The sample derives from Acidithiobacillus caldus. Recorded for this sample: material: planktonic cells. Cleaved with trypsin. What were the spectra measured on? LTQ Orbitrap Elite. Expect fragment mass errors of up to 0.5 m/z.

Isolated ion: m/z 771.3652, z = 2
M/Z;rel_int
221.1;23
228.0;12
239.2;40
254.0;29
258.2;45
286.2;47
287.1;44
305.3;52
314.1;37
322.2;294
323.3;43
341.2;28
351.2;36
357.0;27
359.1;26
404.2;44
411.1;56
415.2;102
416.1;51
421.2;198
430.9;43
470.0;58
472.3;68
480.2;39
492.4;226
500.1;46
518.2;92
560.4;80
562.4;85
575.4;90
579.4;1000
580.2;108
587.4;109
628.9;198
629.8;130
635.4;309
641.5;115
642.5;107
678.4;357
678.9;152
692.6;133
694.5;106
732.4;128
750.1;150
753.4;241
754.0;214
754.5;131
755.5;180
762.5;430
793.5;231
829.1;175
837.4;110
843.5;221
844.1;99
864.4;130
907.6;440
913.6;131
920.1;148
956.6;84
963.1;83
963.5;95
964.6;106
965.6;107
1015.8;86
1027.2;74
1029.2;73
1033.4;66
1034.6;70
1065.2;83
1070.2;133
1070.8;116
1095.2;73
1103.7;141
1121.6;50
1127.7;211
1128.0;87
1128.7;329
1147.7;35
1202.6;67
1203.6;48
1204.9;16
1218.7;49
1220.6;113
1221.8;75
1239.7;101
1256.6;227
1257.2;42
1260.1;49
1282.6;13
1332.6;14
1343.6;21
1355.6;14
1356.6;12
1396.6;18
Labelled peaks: y2 +FR 322.2 | y3 +V 421.2 | y4 +A 492.4 | y5 +S 579.4 | y6 +V 678.4 | y7 +D 793.5 | y8 +N 907.6 | y10 +GY 1127.7 | y11 +E 1256.6 | y11 2+ 628.9 | b3 +ADV 286.2 | b4 +E 415.2 | b5 +G 472.3 | b6 +Y 635.4 | b8 +ND 864.4 | b9 +V 963.5 | b11 +SA 1121.6 | b12 +V 1220.6 | y2-NH3 305.3 | y3-NH3 404.2 | y5-NH3 562.4 | b7-NH3 732.4 | b10-NH3 1033.4 | b12-H2O 1202.6 | a3 258.2 | p-H2O 2+ 762.5
Sequences that fit:
- ADVEGYNDVSAVFR - 99%
Modified residues: none
Monoisotopic mass: 1540.7158 Da
Mass error: +0.0 ppm
Explained intensity: 47%
Bonds covered: 10 of 13
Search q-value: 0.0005
Protein: Rubrerythrin (BAE27_10425, A0A1E7Z0M3)
Residues: 33-46
Taxon: Acidithiobacillus caldus
Neutral mass: 1540.716 Da
Residues the ladder does not order: A1-V3, F13-R14